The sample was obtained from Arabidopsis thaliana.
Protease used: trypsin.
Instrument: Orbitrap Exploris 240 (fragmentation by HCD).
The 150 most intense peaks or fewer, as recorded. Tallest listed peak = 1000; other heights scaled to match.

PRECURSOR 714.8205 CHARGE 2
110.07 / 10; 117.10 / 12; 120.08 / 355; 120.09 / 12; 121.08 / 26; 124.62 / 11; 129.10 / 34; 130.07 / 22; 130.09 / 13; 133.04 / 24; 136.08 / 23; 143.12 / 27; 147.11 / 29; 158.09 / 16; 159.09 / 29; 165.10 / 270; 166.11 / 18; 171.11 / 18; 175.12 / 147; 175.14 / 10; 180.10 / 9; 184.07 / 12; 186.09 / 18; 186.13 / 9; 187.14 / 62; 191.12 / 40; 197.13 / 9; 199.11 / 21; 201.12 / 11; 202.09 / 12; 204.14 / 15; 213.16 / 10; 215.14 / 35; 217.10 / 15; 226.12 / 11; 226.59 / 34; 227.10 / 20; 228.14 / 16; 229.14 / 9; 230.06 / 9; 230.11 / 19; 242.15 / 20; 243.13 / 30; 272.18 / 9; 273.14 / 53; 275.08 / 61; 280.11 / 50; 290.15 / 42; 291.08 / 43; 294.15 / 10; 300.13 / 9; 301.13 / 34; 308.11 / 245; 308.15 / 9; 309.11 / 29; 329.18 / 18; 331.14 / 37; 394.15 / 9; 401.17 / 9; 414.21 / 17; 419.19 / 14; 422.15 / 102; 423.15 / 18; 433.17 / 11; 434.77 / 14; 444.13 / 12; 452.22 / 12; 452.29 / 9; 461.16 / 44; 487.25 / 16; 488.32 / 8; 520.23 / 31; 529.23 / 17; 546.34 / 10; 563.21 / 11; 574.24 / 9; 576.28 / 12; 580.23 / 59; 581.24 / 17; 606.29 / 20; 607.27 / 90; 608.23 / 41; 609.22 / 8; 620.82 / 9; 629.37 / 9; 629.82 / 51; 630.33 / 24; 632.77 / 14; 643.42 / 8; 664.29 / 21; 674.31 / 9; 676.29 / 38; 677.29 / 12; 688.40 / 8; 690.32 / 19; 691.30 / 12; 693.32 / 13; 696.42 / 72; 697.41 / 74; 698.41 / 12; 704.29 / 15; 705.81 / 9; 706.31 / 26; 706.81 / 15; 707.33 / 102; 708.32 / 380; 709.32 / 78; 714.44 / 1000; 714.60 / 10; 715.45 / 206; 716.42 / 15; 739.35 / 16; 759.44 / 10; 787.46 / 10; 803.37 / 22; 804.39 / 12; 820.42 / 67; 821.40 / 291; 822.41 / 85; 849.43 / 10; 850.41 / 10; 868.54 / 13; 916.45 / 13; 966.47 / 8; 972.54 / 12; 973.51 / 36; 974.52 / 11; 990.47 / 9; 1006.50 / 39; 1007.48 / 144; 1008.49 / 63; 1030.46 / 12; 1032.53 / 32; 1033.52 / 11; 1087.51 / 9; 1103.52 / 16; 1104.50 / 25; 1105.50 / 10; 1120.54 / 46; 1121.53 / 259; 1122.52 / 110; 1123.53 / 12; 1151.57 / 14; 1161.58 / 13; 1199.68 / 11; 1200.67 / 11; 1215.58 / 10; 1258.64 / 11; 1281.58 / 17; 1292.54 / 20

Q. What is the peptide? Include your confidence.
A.
1) FC(cam)NWITSTEN(deam)R (99%)

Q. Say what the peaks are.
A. 120.08 is imm F, 121.08 is imm F iso1, 133.04 is imm C(cam), 158.09 is y1-NH3, 159.09 is imm W, 175.12 is y1, 187.14 is int IT-CO, 197.13 is int IT-H2O, 215.14 is int IT, 273.14 is int NW-CO, 275.08 is int C(cam)N, 280.11 is a2, 290.15 is y2, 301.13 is int NW, 308.11 is b2, 309.11 is b2 iso1, 394.15 is a3, 414.21 is int NWI, 419.19 is y3, 422.15 is b3, 461.16 is int C(cam)NW, 520.23 is y4, 574.24 is int C(cam)NWI, 580.23 is a4, 607.27 is y5, 608.23 is b4, 632.77 is y10-NH3++, 704.29 is b5-NH3, 705.81 is precursor-H2O++, 706.31 is precursor-NH3++, 706.81 is precursor-NH3++ iso1, 708.32 is y6, 709.32 is y6 iso1, 821.40 is y7, 822.41 is y7 iso1, 1007.48 is y8, 1008.49 is y8 iso1, 1103.52 is y9-H2O, 1104.50 is y9-NH3, 1105.50 is y9-NH3 iso1, 1121.53 is y9, 1122.52 is y9 iso1, 1123.53 is y9 iso2

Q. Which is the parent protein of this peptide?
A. Photosystem II protein D1 (psbA, P83755), residues 17 to 27.